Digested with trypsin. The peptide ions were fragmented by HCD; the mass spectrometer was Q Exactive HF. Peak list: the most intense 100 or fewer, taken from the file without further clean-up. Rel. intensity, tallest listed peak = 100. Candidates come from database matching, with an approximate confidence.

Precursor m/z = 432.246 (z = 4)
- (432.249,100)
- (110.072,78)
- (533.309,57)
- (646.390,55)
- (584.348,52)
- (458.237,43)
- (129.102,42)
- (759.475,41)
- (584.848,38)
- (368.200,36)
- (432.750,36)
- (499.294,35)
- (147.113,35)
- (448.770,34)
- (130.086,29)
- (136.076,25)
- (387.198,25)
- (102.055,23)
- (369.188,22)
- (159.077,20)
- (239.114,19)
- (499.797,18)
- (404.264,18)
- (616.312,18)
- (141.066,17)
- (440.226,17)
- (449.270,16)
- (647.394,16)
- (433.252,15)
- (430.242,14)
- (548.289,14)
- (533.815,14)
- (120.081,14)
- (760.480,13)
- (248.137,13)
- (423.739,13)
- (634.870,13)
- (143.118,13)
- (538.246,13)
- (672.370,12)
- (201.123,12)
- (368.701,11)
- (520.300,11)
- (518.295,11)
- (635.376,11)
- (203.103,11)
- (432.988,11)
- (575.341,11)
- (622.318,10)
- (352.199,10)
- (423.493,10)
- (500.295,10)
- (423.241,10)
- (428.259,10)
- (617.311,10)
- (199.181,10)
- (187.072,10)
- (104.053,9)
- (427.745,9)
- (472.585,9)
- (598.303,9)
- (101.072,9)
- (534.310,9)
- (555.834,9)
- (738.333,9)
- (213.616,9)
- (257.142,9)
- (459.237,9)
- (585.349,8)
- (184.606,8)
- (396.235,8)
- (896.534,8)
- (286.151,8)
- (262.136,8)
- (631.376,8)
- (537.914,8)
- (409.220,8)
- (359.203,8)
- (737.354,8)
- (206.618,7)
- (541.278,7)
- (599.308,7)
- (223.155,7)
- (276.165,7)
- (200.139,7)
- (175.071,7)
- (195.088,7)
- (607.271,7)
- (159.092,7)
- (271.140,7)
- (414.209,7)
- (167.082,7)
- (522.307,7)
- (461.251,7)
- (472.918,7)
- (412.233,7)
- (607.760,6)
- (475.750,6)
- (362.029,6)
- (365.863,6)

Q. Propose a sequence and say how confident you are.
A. ERTATGLTHIIETRK
Est. probability: 99%

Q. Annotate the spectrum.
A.
y1	147.113
y3	404.264
y4	533.309
y5	646.390
y6	759.475
y7	896.534
y7++	448.770
y8++	499.294
y9++	555.834
y10++	584.348
y11++	634.870
b2	286.151
b3	387.198
b4	458.237
b6	616.312
y1-H2O	129.102
y1-NH3	130.086
y10-H2O++	575.341
b3-H2O	369.188
b4-H2O	440.226
b5-H2O	541.278
b5-H2O++	271.140
a1	102.055
a3	359.203
a4	430.242
p-H2O++++	427.745
p++++	432.249
int(TG-H2O)	141.066
int(TG)	159.077
int(TH)	239.114
int(LTH)	352.199
int(GLTH)	409.220
immonium H	110.072
y7++ isotope	449.270
b4 isotope	459.237
y8++ isotope	499.797
y8++ 2nd isotope	500.295
y4 isotope	534.310
y10++ isotope	584.848
y10++ 2nd isotope	585.349
b6 isotope	617.311
y11++ isotope	635.376
y5 isotope	647.394
y6 isotope	760.480

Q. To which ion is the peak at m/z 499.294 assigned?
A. The m/z 499.294 peak is y8++, meaning the last 8 residues (THIIETRK), charge 2+.

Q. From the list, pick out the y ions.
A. y1, y3, y4, y5, y6, y7, y8, y9, y10 and y11.